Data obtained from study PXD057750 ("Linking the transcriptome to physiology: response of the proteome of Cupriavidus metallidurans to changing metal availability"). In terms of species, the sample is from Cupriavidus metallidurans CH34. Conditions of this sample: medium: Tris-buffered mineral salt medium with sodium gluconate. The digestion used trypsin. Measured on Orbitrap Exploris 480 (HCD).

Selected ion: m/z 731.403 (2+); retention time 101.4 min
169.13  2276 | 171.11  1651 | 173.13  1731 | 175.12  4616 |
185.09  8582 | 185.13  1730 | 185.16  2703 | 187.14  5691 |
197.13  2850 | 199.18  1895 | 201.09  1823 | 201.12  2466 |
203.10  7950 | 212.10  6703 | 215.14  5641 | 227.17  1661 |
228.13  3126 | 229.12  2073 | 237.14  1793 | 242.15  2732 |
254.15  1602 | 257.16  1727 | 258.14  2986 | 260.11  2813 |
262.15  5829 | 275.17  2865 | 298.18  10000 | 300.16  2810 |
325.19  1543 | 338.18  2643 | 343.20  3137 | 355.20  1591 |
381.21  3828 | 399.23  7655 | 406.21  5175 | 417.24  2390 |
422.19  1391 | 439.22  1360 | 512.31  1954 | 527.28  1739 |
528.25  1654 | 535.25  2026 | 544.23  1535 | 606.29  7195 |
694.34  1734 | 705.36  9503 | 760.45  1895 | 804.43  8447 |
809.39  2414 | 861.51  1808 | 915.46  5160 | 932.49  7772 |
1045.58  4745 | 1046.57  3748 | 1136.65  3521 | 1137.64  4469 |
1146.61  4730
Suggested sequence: TTLTLQVVAEMQK (confidence 0.99)
Modifications: none
Calculated mass: 1460.7909 Da
Explained intensity: 65%
Bonds covered: 10 of 12
Protein match: Protein RecA (recA, Q1LR74)
Location: 82-94
Labelled peaks: 171.11: internal-VA, 185.09: b2-H2O, 187.14: internal-TL-CO, 197.13: internal-TL-H2O, 201.09: internal-AE, 203.10: b2, 215.14: internal-TL, 228.13: internal-QV, 242.15: internal-LQ, 257.16: y2-H2O, 258.14: y2-NH3, 260.11: internal-MQ, 275.17: y2, 298.18: b3-H2O, 300.16: internal-VAE, 325.19: internal-TLQ-H2O, 343.20: internal-TLQ, 399.23: b4-H2O, 406.21: y3, 417.24: b4, 512.31: b5-H2O, 535.25: y4, 606.29: y5, 705.36: y6, 804.43: y7, 915.46: y8-NH3, 932.49: y8, 1045.58: y9, 1146.61: y10